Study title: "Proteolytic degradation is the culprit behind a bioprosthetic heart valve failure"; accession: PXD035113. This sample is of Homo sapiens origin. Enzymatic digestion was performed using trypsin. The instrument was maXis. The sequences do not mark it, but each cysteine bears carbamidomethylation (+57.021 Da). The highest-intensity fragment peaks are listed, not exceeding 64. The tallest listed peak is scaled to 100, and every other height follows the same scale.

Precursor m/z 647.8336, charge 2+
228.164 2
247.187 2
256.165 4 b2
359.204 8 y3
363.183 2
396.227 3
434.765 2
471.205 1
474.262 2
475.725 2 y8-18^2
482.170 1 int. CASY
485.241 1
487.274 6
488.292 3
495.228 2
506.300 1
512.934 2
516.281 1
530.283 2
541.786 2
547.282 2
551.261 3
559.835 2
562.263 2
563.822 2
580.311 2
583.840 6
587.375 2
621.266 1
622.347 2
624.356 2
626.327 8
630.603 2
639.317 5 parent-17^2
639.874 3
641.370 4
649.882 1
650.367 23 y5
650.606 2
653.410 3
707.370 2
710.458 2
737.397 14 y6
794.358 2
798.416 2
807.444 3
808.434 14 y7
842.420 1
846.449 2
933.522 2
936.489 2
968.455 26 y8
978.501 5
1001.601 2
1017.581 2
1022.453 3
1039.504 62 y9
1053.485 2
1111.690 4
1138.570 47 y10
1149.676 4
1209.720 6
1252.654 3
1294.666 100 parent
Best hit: (+43.01)-IVACASYKPSR - 80%; alternatively something else - 20%
Observed mass: 1293.653 Da